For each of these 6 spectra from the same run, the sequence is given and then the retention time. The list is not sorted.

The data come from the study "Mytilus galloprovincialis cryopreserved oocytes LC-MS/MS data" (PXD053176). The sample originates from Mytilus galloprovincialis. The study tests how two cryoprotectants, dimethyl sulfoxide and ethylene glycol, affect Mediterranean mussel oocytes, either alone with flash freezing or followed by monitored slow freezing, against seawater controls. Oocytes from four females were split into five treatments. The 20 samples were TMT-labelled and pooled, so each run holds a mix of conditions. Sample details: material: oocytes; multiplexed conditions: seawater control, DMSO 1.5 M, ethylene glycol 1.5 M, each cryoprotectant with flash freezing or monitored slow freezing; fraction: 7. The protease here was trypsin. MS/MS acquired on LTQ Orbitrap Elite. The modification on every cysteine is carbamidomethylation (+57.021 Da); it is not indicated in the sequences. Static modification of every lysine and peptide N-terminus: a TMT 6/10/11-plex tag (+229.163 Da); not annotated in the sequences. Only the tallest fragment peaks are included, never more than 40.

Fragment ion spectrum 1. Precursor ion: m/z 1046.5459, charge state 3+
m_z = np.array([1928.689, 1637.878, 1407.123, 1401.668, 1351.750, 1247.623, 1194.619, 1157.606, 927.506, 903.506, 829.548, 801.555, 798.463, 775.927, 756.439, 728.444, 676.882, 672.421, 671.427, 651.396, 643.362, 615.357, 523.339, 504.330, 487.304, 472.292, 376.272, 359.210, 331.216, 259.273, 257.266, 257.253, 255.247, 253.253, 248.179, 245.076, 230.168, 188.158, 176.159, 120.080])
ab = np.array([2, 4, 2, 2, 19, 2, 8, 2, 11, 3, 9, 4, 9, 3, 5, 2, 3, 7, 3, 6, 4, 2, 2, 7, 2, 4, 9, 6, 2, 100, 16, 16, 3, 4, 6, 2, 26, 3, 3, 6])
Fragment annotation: immonium F 120.080, tag ion 230.168, a(1) 331.216, b(1) 359.210, y(1) 376.272, b(2) 472.292, y(2)-NH3 487.304, y(2) 504.330, y(3) 651.396, b(9)++ 775.927, y(4) 798.463, a(3) 801.555, b(3) 829.548, y(5) 927.506, y(7) 1157.606, b(7) 1351.750, y(9) 1401.668, b(10) 1637.878
Peptide call: ELKPFYDAQSVDEMVEFFQK (0.99)
RT (min): 190.3

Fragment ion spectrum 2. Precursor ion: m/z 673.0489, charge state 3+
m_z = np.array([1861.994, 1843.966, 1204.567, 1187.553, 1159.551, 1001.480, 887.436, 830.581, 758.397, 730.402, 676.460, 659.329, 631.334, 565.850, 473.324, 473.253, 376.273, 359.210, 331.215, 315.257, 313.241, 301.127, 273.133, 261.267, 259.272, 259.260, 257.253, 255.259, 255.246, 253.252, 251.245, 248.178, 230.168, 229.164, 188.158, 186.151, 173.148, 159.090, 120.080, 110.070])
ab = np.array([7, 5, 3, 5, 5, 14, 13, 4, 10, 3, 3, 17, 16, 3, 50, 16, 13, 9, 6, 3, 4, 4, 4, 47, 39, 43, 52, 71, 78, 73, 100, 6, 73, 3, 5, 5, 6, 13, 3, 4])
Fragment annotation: immonium W 159.090, tag ion 230.168, a(1) 331.215, b(1) 359.210, y(1) 376.273, b(2) 473.253, y(2) 473.324, y(5)++ 565.850, a(3) 631.334, b(3) 659.329, a(4) 730.402, b(4) 758.397, y(3) 830.581, b(5) 887.436, b(6) 1001.480, b(7) 1187.553
Peptide call: ENWVENWKPK (0.99)
RT (min): 119.6

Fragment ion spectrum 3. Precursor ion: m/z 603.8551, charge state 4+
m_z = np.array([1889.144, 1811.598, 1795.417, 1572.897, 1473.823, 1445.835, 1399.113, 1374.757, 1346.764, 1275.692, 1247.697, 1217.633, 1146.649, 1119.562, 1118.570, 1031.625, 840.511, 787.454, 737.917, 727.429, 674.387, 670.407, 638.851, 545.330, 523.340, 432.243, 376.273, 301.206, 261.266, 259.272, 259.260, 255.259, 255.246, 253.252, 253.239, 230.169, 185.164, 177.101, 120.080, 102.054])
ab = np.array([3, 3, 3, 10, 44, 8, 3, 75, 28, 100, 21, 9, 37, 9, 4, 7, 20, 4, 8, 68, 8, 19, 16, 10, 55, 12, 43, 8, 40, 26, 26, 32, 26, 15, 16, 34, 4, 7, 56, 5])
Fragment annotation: immonium E 102.054, immonium F 120.080, tag ion 230.169, b(1) 301.206, y(1) 376.273, b(2) 432.243, y(2) 523.340, b(3) 545.330, y(3) 670.407, y(4) 727.429, y(5) 840.511, b(5) 1031.625, b(6) 1146.649, a(7) 1247.697, b(7) 1275.692, a(8) 1346.764, b(8) 1374.757, a(9) 1445.835, b(9) 1473.823, b(10) 1572.897
Peptide call: AMIEKDEVVVIGFFK (0.99)
RT (min): 171.7

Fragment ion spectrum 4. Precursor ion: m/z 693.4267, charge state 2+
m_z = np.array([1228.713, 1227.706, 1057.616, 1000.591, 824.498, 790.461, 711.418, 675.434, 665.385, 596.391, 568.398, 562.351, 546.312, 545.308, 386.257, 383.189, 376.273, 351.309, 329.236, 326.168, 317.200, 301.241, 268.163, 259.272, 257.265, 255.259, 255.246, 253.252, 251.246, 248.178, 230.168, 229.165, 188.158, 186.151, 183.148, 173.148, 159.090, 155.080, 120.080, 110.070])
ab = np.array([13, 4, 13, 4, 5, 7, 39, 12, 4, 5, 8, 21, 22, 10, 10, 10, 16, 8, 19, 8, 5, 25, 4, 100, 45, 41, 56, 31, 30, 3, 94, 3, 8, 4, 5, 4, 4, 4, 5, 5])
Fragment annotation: immonium W 159.090, tag ion 230.168, GPI internal 268.163, a(1) 301.241, PID internal 326.168, b(1) 329.236, y(1) 376.273, GPID internal 383.189, b(2) 386.257, y(2) 562.351, a(4) 568.398, b(4) 596.391, y(3) 675.434, b(5) 711.418, y(4) 790.461, b(6) 824.498, y(6) 1000.591, y(7) 1057.616
Peptide call: VGPIDIWK (0.99)
RT (min): 144.4

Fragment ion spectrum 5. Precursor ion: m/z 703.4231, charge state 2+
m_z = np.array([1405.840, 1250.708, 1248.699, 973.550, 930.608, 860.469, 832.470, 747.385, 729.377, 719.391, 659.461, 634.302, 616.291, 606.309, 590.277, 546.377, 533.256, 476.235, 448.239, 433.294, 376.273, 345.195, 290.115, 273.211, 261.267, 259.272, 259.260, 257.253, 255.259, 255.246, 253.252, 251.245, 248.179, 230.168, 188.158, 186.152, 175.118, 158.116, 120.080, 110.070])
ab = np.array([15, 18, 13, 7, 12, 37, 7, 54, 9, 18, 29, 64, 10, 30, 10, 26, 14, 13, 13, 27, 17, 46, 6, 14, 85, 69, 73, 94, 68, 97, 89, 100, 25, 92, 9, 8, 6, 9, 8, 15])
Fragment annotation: tag ion 230.168, MGT internal 290.115, b(1) 345.195, y(1) 376.273, y(2) 433.294, a(2) 448.239, b(2) 476.235, b(3) 533.256, y(3) 546.377, a(4) 606.309, b(4)-H2O 616.291, b(4) 634.302, y(4) 659.461, a(5) 719.391, b(5)-H2O 729.377, b(5) 747.385, a(6) 832.470, b(6) 860.469, y(7) 930.608, b(7) 973.550, p 1405.840
Peptide call: DMGTILLGK (0.99)
RT (min): 138.8

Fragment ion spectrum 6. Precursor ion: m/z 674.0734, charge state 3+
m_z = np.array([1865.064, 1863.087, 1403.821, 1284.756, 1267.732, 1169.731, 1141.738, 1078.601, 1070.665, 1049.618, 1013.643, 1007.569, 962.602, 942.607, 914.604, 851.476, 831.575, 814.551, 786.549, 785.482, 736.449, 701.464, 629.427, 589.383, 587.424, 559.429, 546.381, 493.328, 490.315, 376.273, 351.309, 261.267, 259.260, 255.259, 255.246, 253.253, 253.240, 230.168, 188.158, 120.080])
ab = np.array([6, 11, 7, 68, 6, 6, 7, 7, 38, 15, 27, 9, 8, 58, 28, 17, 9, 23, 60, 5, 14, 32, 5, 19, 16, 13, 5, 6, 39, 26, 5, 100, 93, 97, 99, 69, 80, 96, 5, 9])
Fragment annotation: immonium F 120.080, tag ion 230.168, y(1) 376.273, y(2) 490.315, a(1) 559.429, b(1) 587.424, y(3) 589.383, b(2) 701.464, y(4) 736.449, a(3) 786.549, b(3) 814.551, y(5) 851.476, b(4) 942.607, y(7) 1007.569, b(5) 1013.643, b(6) 1070.665, y(8) 1078.601, a(7) 1141.738, b(7) 1169.731, b(8)-NH3 1267.732, b(8) 1284.756
Peptide call: KNIQAGVDFVNK (0.99)
RT (min): 103.9